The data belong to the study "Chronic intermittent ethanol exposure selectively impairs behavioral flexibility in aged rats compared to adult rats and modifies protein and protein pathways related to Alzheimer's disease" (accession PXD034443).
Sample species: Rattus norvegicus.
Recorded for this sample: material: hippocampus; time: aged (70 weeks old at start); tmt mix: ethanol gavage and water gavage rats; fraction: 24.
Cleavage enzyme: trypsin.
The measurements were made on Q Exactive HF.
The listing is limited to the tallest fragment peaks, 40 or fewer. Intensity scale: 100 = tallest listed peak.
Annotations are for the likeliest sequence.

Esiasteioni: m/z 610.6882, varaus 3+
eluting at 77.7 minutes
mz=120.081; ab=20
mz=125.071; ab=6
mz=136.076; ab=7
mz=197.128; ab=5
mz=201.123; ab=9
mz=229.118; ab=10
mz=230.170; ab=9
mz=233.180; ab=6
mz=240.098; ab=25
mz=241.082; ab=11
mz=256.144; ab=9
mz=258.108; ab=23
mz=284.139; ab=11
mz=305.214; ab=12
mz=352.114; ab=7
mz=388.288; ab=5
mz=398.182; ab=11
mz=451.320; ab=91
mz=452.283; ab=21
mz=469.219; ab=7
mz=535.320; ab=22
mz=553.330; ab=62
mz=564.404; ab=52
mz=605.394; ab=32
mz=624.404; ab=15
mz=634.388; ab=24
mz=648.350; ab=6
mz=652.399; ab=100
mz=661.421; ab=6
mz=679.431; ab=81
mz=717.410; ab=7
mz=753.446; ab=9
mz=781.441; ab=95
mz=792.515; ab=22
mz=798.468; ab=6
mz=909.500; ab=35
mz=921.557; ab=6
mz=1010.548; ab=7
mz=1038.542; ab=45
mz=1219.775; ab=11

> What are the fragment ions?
[(451.320, "y1 +K[TMTpro]"), (564.404, "y2 +L"), (679.431, "y3 +D"), (792.515, "y4 +I"), (921.557, "y5 +E"), (452.283, "b1 +[TMTpro]-F"), (553.330, "b2 +T"), (652.399, "b3 +V"), (781.441, "b4 +E"), (909.500, "b5 +Q"), (1038.542, "b6 +E"), (661.421, "y3-H2O"), (535.320, "b2-H2O"), (634.388, "b3-H2O"), (624.404, "a3"), (753.446, "a4"), (1010.548, "a6"), (201.123, "internal TV"), (229.118, "internal VE"), (240.098, "internal EQ-H2O"), (258.108, "internal EQ"), (120.081, "imm(F)"), (305.214, "intact tag")]

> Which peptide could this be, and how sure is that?
[TMTpro]-FTVEQEIDLK[TMTpro], probability 99%

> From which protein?
Neuroserpin (Serpini1, Q9JLD2), residues 295 to 304.